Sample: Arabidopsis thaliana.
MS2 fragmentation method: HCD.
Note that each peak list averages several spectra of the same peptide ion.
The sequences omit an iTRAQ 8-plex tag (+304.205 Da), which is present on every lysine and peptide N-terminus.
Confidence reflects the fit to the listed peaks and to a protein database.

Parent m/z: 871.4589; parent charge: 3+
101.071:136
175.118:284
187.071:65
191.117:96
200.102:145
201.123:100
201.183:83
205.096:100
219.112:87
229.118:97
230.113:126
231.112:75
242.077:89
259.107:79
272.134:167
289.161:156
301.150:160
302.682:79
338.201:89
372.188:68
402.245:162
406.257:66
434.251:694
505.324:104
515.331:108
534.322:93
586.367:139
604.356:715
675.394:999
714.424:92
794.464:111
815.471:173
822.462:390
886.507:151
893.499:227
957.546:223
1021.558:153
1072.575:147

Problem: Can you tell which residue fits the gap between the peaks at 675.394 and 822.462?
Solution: Here the gap is 147.068, a match for phenylalanine (F) with its residue mass of 147.068.

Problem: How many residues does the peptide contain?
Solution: Residue count: 22.

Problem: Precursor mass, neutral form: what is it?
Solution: Mass (neutral) 2611.355 Da, computed as (m/z − 1.00728) × 3.

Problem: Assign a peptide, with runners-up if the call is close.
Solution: EVAAFAQFGSDLDAATQALLNR
Assignment confidence: 0.99
Also possible: nothing close

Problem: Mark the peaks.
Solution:
- 175.118: y1
- 289.161: y2
- 402.245: y3
- 515.331: y4
- 586.367: y5
- 714.424: y6
- 815.471: y7
- 886.507: y8
- 957.546: y9
- 1072.575: y10
- 434.251: b1
- 604.356: b3
- 675.394: b4
- 822.462: b5
- 893.499: b6
- 1021.558: b7
- 272.134: y2-NH3
- 406.257: a1
- 505.324: a2
- 794.464: a5
- 187.071: internal DA
- 191.117: internal AF-CO
- 200.102: internal AQ
- 201.123: internal DL-CO
- 205.096: internal FG
- 219.112: internal AF
- 229.118: internal DL
- 230.113: internal TQ
- 301.150: internal ATQ
- 372.188: internal AATQ
- 101.071: Imm-Q